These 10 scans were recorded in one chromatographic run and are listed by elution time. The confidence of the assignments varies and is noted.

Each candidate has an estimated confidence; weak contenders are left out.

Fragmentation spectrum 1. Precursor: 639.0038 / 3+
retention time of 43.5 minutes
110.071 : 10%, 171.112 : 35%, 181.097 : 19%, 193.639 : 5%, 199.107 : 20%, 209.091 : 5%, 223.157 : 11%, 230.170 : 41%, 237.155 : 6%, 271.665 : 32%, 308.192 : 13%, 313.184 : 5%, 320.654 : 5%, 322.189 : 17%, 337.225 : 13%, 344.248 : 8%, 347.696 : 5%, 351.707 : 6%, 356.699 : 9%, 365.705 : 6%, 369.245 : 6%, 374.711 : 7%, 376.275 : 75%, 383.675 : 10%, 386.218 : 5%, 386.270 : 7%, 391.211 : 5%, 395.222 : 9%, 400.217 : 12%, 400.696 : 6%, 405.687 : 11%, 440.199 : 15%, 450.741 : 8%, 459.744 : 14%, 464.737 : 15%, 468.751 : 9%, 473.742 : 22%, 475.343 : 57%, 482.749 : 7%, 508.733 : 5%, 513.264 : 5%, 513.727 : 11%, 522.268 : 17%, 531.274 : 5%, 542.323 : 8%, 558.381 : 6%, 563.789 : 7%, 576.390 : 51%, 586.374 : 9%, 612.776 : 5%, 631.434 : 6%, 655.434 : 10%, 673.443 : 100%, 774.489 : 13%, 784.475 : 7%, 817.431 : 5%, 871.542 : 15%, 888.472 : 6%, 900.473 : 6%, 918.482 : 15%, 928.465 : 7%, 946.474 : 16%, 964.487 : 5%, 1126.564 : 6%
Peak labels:
171.112	PT-CO internal
181.097	PT-H2O internal
193.639	b1++
199.107	PT internal
230.170	intact tag
237.155	b2++
271.665	b3-H3PO4++
320.654	b3++
322.189	b4-H3PO4++
337.225	y4++
365.705	b5-H3PO4++
376.275	y1+
386.270	b1+
405.687	b5-H2O++
473.742	b7-H3PO4++
475.343	y2+
513.727	b7-H2O++
522.268	b8-H3PO4++
542.323	b3-H3PO4+
558.381	y3-H2O+
576.390	y3+
612.776	b9-H2O++
655.434	y4-H2O+
673.443	y4+
774.489	y5+
817.431	b6-H3PO4+
871.542	y6+
946.474	b7-H3PO4+
Top candidate: [+229.1629]-RSS[+79.9663]TSSEPTPTVK[+229.1629]
Reliability: highly likely, 90%
Not ruled out: [+229.1629]-RS[+79.9663]STSSEPTPTVK[+229.1629] (less likely, 10%)
The doubt is over which residue is modified.
Modified residues: a TMT 6/10/11-plex tag on the N-terminus, phosphorylation on S3 and a TMT 6/10/11-plex tag on K13
Species: Homo sapiens

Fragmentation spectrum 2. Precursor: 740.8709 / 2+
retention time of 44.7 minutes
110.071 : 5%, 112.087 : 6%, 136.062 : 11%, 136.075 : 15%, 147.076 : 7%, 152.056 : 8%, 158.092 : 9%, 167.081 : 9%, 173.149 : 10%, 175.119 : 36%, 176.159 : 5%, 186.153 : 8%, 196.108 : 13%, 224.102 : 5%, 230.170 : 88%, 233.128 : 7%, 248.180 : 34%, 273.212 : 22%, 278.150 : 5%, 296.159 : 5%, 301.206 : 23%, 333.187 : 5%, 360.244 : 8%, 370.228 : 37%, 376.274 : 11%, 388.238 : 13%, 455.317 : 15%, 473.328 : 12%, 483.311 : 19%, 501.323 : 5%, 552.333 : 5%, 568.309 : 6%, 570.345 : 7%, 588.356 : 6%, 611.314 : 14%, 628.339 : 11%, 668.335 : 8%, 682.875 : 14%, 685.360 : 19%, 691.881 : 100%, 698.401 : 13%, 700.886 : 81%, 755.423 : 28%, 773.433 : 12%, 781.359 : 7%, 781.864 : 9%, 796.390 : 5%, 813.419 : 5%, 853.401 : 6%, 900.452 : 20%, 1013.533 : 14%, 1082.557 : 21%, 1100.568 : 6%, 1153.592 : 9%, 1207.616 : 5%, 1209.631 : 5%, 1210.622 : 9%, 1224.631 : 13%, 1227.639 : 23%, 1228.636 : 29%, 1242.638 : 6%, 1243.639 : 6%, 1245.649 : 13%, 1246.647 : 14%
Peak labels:
112.087	immonium R-NH3
158.092	y1-NH3+
175.119	y1+
230.170	intact tag
273.212	a1+
278.150	PPT-H2O internal
296.159	PPT internal
301.206	b1+
333.187	y3+
370.228	b2-H3PO4+
483.311	b3-H3PO4+
570.345	b4-H3PO4+
611.314	y6-NH3+
628.339	y6+
685.360	y7+
691.881	parent-H3PO4++
698.401	b5-H3PO4+
755.423	b6-H3PO4+
813.419	y8+
853.401	b6+
900.452	y9+
1013.533	y10+
1082.557	y11-H3PO4+
Top candidate: [+229.1629]-AS[+79.9663]ISQGPPTASR
Reliability: highly likely, 95%
Not ruled out: nothing close
Modified residues: a TMT 6/10/11-plex tag on the N-terminus and phosphorylation on S2
Species: Homo sapiens

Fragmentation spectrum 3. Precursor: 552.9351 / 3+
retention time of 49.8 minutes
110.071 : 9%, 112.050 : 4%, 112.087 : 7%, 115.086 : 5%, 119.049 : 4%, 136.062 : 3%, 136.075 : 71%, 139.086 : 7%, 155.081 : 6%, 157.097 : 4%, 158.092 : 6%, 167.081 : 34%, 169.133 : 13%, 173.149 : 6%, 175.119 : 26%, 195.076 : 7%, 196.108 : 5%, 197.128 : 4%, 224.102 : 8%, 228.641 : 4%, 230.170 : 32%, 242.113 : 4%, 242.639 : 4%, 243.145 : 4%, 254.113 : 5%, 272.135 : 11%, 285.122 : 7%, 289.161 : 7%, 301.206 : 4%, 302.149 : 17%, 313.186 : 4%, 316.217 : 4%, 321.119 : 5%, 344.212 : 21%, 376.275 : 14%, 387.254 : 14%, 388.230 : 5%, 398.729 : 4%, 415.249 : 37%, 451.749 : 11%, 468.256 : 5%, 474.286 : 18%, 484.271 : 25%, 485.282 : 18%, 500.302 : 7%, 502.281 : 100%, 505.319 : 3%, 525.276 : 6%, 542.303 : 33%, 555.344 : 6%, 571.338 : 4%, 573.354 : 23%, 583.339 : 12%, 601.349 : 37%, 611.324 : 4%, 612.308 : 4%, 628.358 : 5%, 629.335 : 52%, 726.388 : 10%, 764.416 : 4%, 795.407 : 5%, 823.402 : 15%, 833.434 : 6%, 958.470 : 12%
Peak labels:
112.087	immonium R-NH3
136.075	immonium Y
155.081	GP internal
158.092	y1-NH3+
169.133	PV-CO internal
175.119	y1+
197.128	PV internal
224.102	PSG-H2O internal
230.170	intact tag
242.113	PSG internal
243.145	y4++
272.135	y2-NH3+
289.161	y2+
316.217	a1+
344.212	b1+
387.254	a2+
388.230	y3+
415.249	b2+
468.256	y4-NH3+
474.286	a3+
484.271	b3-H2O+
485.282	y4+
502.281	b3+
525.276	y5-NH3+
542.303	y5+
573.354	a4+
583.339	b4-H2O+
601.349	b4+
611.324	y6-H2O+
612.308	y6-NH3+
629.335	y6+
726.388	y7+
764.416	b5+
795.407	y8-H3PO4+
833.434	b6-H3PO4+
958.470	y9-H3PO4+
Top candidate: [+229.1629]-NASVYS[+79.9663]PSGPVNR
Reliability: almost certain, 99%
Not ruled out: nothing close
Modified residues: a TMT 6/10/11-plex tag on the N-terminus and phosphorylation on S6
Species: Homo sapiens

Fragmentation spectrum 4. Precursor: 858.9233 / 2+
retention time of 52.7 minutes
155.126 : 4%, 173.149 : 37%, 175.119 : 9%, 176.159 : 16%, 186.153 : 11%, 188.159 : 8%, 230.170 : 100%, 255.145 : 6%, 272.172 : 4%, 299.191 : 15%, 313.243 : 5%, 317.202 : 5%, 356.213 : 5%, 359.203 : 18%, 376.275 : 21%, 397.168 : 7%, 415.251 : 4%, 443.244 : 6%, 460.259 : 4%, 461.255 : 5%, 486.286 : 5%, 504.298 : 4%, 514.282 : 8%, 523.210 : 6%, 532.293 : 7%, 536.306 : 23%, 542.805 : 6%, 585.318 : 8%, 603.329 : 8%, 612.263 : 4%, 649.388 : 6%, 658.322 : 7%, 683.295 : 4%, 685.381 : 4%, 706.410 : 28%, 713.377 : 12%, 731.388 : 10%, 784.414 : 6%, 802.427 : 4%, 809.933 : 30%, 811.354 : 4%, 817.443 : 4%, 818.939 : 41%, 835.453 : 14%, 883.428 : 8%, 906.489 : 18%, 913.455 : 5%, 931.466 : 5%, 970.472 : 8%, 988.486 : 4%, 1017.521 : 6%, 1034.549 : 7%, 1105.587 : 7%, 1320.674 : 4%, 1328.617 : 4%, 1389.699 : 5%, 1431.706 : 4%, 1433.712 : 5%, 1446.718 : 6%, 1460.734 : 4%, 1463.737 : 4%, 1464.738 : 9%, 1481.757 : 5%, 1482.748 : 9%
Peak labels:
230.170	intact tag
356.213	b2-H3PO4+
376.275	y1+
397.168	b1+
443.244	b3-H3PO4+
514.282	b4-H3PO4+
523.210	b3-H2O+
536.306	y2+
585.318	b5-H3PO4+
612.263	b4+
649.388	y3+
683.295	b5+
706.410	y4+
713.377	b6-H3PO4+
784.414	b7-H3PO4+
809.933	parent-H3PO4++
811.354	b6+
817.443	y5-H2O+
835.453	y5+
906.489	y6+
913.455	b8-H3PO4+
970.472	b9-H3PO4+
1017.521	y7-NH3+
1034.549	y7+
1105.587	y8+
1320.674	y11+
Top candidate: [+229.1629]-S[+79.9663]GSAAQAEGLC[+57.0215]K[+229.1629]
Reliability: almost certain, 99%
Not ruled out: nothing close
Modified residues: a TMT 6/10/11-plex tag on the N-terminus, phosphorylation on S1, carbamidomethylation on C11 and a TMT 6/10/11-plex tag on K12
Species: Homo sapiens

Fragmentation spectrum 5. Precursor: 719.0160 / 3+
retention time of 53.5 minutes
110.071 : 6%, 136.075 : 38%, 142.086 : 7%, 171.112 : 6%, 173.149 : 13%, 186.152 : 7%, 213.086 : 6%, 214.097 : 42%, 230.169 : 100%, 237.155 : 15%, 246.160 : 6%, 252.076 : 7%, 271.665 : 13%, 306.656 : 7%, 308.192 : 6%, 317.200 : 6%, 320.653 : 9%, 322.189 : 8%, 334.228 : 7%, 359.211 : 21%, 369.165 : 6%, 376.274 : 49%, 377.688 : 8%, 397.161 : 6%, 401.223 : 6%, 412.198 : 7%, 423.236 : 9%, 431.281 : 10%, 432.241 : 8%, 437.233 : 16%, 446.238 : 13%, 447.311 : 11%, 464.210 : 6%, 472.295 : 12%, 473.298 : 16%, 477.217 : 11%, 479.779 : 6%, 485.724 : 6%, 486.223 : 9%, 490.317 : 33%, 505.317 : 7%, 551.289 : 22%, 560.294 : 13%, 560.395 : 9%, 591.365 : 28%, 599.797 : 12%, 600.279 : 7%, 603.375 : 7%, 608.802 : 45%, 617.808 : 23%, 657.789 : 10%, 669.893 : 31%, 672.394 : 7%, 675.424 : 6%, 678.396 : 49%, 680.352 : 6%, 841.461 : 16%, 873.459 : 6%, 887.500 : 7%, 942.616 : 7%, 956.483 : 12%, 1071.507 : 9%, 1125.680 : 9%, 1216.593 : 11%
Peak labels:
136.075	immonium Y
230.169	intact tag
237.155	b2++
271.665	b3-H3PO4++
317.200	b1+
320.653	b3++
322.189	b4-H3PO4++
376.274	y1+
437.233	b6-H3PO4++
473.298	b2+
477.217	b6-H2O++
486.223	b6++
490.317	y2+
551.289	b8-H3PO4++
591.365	y3+
600.279	b8++
608.802	b9-H3PO4++
657.789	b9++
678.396	y4+
841.461	y5+
873.459	b6-H3PO4+
956.483	y6+
1071.507	y7+
1216.593	b9-H3PO4+
Top candidate: [+229.1629]-SRS[+79.9663]TTELDDYSTNK[+229.1629]
Reliability: highly likely, 95%
Not ruled out: nothing close
Modified residues: a TMT 6/10/11-plex tag on the N-terminus, phosphorylation on S3 and a TMT 6/10/11-plex tag on K14
Species: Homo sapiens

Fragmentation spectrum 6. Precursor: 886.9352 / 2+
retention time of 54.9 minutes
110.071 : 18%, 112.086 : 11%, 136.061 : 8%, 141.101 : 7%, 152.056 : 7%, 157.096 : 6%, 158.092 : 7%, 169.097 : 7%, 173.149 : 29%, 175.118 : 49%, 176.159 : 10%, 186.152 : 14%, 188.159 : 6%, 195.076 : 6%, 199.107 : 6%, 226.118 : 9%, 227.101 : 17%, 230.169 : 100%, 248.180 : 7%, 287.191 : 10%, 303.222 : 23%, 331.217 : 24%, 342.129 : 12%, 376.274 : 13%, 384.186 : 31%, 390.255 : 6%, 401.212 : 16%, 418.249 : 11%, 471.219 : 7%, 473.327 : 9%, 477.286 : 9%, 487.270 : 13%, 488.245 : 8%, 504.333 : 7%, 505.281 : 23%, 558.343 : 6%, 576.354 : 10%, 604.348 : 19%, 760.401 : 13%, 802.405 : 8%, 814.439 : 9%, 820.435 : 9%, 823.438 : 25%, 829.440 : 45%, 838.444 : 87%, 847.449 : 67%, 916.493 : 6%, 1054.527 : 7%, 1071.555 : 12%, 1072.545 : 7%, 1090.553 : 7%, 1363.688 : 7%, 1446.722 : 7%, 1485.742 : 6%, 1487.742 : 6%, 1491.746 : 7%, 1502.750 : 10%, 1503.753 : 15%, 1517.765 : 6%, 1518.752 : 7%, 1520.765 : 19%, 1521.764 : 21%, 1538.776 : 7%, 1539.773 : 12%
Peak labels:
112.086	immonium R-NH3
158.092	y1-NH3+
175.118	y1+
230.169	intact tag
303.222	a1+
331.217	b1+
384.186	y3-NH3+
390.255	a2+
401.212	y3+
418.249	b2+
471.219	y4-NH3+
477.286	a3+
487.270	b3-H2O+
488.245	y4+
505.281	b3+
576.354	a4+
604.348	b4+
760.401	b6-H3PO4+
802.405	y7+
Top candidate: [+229.1629]-TSSVSS[+79.9663]ISQVSPER
Reliability: about even, 50%
Not ruled out: [+229.1629]-TSSVS[+79.9663]SISQVSPER (about even, 45%)
The doubt is over which residue is modified.
Species: Homo sapiens

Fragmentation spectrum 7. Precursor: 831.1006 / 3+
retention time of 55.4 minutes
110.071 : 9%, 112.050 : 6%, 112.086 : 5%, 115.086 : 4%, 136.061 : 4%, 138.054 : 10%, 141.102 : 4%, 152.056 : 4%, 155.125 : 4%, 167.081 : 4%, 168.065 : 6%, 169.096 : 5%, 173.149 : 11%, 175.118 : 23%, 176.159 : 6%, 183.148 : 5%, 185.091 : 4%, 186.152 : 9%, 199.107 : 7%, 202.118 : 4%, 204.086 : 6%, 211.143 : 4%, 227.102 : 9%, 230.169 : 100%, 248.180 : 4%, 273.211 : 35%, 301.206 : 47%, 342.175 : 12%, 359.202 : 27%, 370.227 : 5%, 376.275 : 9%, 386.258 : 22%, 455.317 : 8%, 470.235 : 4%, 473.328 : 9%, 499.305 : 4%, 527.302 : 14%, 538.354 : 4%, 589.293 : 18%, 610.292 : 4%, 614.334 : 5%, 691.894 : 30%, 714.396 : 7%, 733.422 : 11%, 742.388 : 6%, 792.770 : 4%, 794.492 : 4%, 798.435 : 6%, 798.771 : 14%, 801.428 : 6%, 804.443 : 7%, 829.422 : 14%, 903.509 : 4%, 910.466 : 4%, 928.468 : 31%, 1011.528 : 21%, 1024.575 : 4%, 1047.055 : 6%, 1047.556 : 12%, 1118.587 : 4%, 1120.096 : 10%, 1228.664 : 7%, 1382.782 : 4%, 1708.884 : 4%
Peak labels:
112.086	immonium R-NH3
167.081	PS-H2O internal
175.118	y1+
183.148	PL-CO internal
185.091	PS internal
199.107	PE-CO internal
211.143	PL internal
227.102	PE internal
230.169	intact tag
273.211	a1+
301.206	b1+
342.175	y3-NH3+
359.202	y3+
455.317	PK[+229.1629] internal
470.235	y4-H2O+
499.305	a3+
527.302	b3+
589.293	y5+
614.334	b4+
691.894	y10++
714.396	a5+
733.422	b10-H3PO4++
742.388	b5+
794.492	PK[+229.1629]PLE internal
798.435	parent-H3PO4+++
798.771	parent-H3PO4+++ M+1
801.428	a6+
829.422	b6+
928.468	y8+
1011.528	b8-H3PO4+
1047.055	y17-H3PO4++
1047.556	y17-H3PO4++ M+1
1382.782	y10+
Top candidate: [+229.1629]-APESQSVT[+79.9663]PK[+229.1629]PLETEPSR
Reliability: highly likely, 95%
Not ruled out: [+229.1629]-APESQS[+79.9663]VTPK[+229.1629]PLETEPSR (less likely, 5%)
The doubt is over which residue is modified.
Modified residues: a TMT 6/10/11-plex tag on the N-terminus, phosphorylation on T8 and a TMT 6/10/11-plex tag on K10
Species: Homo sapiens

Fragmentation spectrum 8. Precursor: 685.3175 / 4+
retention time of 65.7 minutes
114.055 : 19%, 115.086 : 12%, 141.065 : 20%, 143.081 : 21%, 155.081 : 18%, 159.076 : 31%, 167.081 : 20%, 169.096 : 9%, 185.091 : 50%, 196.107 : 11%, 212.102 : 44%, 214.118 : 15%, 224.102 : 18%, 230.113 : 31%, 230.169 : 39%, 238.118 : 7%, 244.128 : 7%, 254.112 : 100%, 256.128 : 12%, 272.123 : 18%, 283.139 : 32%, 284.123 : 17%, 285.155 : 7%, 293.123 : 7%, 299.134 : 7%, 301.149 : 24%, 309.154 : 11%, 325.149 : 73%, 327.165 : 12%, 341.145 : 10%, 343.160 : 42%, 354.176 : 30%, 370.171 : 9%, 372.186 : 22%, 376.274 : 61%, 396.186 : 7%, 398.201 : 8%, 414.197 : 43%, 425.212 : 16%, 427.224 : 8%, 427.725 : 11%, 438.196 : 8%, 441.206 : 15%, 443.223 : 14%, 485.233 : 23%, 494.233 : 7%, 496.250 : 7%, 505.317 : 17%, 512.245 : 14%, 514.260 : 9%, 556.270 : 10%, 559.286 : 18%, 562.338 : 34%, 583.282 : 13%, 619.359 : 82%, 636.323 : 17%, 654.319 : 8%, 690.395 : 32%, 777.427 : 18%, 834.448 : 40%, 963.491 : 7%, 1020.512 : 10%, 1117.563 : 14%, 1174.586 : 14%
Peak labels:
114.055	b1+
115.086	AA-CO internal
141.065	AS-H2O internal
143.081	AA internal
155.081	PG internal
159.076	AS internal
167.081	b2-H2O+
185.091	b2+
212.102	GPG internal
214.118	AAA internal
230.113	ASA internal
230.169	intact tag
244.128	a3+
254.112	b3-H2O+
272.123	b3+
284.123	PGE internal
285.155	AAAA internal
299.134	GSPG internal
301.149	ASAA internal
309.154	PGPG internal
325.149	b4-H2O+
341.145	GPGE internal
343.160	b4+
376.274	y1+
396.186	b5-H2O+
414.197	b5+
438.196	PGPGE internal
485.233	b6+
505.317	y2+
556.270	b7+
559.286	y10++
562.338	y3+
619.359	y4+
636.323	y12++
690.395	y5+
777.427	y6+
834.448	y7+
963.491	y8+
1020.512	y9+
1117.563	y10+
1174.586	y11+
Top candidate: [+42.0106]-AASAAAAS[+79.9663]AAAASAASGSPGPGEGSAGGEK[+229.1629]
Reliability: about even, 40%
Not ruled out: [+42.0106]-AASAAAASAAAASAASGS[+79.9663]PGPGEGSAGGEK[+229.1629] (less likely, 35%); [+42.0106]-AASAAAASAAAAS[+79.9663]AASGSPGPGEGSAGGEK[+229.1629] (less likely, 15%); [+42.0106]-AASAAAASAAAASAAS[+79.9663]GSPGPGEGSAGGEK[+229.1629] (less likely, 10%)
The doubt is over which residue is modified.
Species: Homo sapiens

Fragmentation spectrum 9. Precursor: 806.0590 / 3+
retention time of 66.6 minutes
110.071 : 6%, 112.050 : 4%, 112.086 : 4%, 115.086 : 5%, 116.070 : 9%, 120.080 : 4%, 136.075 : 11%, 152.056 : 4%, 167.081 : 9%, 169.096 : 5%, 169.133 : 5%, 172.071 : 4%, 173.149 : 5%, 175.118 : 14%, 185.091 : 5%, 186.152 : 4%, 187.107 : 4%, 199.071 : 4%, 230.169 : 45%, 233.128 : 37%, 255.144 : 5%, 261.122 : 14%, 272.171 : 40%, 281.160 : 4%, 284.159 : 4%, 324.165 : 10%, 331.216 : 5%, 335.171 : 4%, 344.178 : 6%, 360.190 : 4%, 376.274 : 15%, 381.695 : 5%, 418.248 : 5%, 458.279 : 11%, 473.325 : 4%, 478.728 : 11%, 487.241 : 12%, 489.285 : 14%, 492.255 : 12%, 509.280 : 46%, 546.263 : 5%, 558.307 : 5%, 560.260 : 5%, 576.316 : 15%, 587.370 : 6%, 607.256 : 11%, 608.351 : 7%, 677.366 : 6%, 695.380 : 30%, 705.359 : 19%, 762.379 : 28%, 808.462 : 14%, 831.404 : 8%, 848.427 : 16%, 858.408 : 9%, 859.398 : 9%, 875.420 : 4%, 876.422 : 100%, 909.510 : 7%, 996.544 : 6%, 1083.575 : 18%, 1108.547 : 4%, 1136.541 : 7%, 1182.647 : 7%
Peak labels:
112.086	immonium R-NH3
136.075	immonium Y
169.096	PA internal
172.071	GN internal
175.118	y1+
187.107	VS internal
230.169	intact tag
233.128	PY-CO internal
255.144	y2-NH3+
261.122	PY internal
272.171	y2+
284.159	SVP internal
331.216	b1+
360.190	PYV internal
418.248	b2+
489.285	b3+
509.280	y5-H3PO4+
558.307	b4-H2O+
576.316	b4+
607.256	y5+
608.351	y6-H3PO4+
677.366	a5+
695.380	y7-H3PO4+
705.359	b5+
762.379	b6+
808.462	y8-H3PO4+
848.427	a7+
858.408	b7-H2O+
859.398	b7-NH3+
876.422	b7+
909.510	y9-H3PO4+
996.544	y10-H3PO4+
1083.575	y11-H3PO4+
1108.547	a9+
1136.541	b9+
1182.647	y12-H3PO4+
Top candidate: [+229.1629]-TSASEGNPYVSSTLSVPAS[+79.9663]PR
Reliability: almost certain, 99%
Not ruled out: nothing close
Modified residues: a TMT 6/10/11-plex tag on the N-terminus and phosphorylation on S19
Species: Homo sapiens

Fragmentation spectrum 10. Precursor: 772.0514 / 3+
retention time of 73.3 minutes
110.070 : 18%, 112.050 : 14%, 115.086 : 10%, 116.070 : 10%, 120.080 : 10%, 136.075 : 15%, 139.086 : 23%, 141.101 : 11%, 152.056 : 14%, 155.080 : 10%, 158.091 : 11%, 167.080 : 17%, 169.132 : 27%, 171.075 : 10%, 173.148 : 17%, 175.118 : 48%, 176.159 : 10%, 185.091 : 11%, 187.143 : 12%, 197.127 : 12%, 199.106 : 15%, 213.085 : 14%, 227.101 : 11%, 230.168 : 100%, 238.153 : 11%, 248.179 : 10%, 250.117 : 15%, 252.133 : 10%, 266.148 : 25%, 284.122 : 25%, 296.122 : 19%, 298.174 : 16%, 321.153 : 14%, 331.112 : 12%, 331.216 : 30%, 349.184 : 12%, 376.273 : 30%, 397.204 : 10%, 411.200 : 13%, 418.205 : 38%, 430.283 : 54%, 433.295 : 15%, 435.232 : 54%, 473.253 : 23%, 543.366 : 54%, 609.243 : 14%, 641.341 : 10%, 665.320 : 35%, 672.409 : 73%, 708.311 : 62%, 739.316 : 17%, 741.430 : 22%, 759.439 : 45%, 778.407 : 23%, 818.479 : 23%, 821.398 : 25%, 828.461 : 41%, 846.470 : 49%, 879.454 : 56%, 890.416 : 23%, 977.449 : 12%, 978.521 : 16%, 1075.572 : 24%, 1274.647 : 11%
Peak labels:
136.075	immonium Y
158.091	y1-NH3+
167.080	SP-H2O internal
169.132	PV-CO internal
175.118	y1+
185.091	SP internal
197.127	PV internal
199.106	PE-CO internal
227.101	PE internal
230.168	intact tag
298.174	PVT internal
321.153	y2-NH3+
331.216	b1+
418.205	y3-NH3+
430.283	b2+
435.232	y3+
543.366	b3+
665.320	y5+
672.409	b4+
741.430	b5-H2O+
759.439	b5+
778.407	y6+
818.479	a6+
828.461	b6-H2O+
846.470	b6+
879.454	y7+
978.521	y8+
1075.572	y9+
Top candidate: [+229.1629]-TVIESSPES[+79.9663]PVTITEPYR
Reliability: almost certain, 98%
Not ruled out: nothing close
Modified residues: a TMT 6/10/11-plex tag on the N-terminus and phosphorylation on S9
Species: Homo sapiens

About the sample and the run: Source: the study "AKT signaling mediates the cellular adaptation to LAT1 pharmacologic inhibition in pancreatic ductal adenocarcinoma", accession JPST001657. This sample is of Homo sapiens origin. Protease for the digest: trypsin. Mass spectrometer used: Q Exactive.